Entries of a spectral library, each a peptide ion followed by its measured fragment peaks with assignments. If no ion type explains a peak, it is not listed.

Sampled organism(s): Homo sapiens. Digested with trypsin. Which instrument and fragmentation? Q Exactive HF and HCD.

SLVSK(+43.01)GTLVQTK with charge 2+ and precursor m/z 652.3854
  101.071 <4%> = imm. Q
  129.102 <14%> = y1-H2O
  130.086 <4%> = y1-NH3
  147.113 <7%> = y1
  159.113 <4%> = int VS-CO
  173.129 <77%> = a2
  187.108 <9%> = int VS
  201.123 <100%> = b2
  230.150 <4%> = y2-H2O
  248.161 <16%> = y2
  259.141 <5%> = int SK(+43.01)
  300.192 <19%> = b3
  358.208 <13%> = y3-H2O
  359.192 <13%> = y3-NH3
  369.213 <4%> = b4-H2O
  371.228 <4%> = int GTLV
  376.219 <20%> = y3
  459.273 <4%> = y8^2+
  475.288 <20%> = y4
  494.276 <4%> = y9-NH3^2+
  502.790 <6%> = y9^2+
  588.372 <11%> = y5
  689.419 <12%> = y6
  728.430 <8%> = y7-H2O
  746.441 <77%> = y7
  900.514 <10%> = y8-NH3
  917.542 <6%> = y8
  987.548 <33%> = y9-NH3
  1004.575 <30%> = y9
  1086.618 <9%> = y10-NH3
  1103.641 <9%> = y10
Probability correct: 90%

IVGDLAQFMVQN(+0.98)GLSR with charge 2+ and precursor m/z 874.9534
  175.119 <7%> = y1
  185.129 <6%> = int LA
  185.165 <48%> = a2
  200.103 <4%> = int AQ
  213.160 <26%> = b2
  229.119 <2%> = int DL
  245.127 <2%> = y2-NH3
  262.151 <6%> = y2
  270.182 <5%> = b3
  272.124 <18%> = int VGD
  286.139 <19%> = int GDL
  300.154 <2%> = int DLA
  313.187 <6%> = int LAQ
  357.223 <8%> = y3-H2O
  375.235 <4%> = y3
  385.208 <30%> = b4
  432.256 <100%> = y4
  498.291 <4%> = b5
  529.272 <5%> = y5-H2O
  530.261 <2%> = y5-NH3
  541.334 <2%> = a6
  547.283 <43%> = y5
  569.326 <4%> = b6
  657.331 <4%> = y6-H2O
  658.317 <9%> = y6-NH3
  675.342 <37%> = y6
  697.386 <5%> = b7
  731.364 <2%> = y13-H2O^2+
  774.409 <37%> = y7
  905.451 <56%> = y8
  1052.518 <75%> = y9
  1162.575 <8%> = y10-H2O
  1163.554 <23%> = y10-NH3
  1180.577 <48%> = y10
  1234.589 <4%> = y11-NH3
  1251.613 <63%> = y11
  1364.691 <17%> = y12
  1536.748 <42%> = y14
Probability correct: 99%